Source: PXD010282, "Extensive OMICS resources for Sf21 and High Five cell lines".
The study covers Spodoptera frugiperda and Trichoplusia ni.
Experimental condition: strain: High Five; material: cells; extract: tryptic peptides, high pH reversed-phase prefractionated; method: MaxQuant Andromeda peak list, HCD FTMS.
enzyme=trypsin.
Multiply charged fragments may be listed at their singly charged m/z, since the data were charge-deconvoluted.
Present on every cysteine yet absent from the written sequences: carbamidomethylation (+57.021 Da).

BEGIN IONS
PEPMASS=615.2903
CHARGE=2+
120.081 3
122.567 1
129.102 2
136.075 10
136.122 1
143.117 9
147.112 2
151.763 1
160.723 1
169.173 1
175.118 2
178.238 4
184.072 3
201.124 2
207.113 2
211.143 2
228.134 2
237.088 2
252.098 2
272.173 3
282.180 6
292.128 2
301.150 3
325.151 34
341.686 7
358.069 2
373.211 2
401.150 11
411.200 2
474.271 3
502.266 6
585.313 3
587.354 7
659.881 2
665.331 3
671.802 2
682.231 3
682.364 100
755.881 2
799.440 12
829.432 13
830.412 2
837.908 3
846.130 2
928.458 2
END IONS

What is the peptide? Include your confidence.
[-17.0265]-QSAMFPGQQPR
Assignment confidence: very strong, 99%

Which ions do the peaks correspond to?
immonium F	120.081
y1	175.118
b3-H2O	252.098
y2	272.173
y6²⁺	341.686
b4	401.150
internal PGQQ	411.200
y5	585.313
y6	682.364
y7	829.432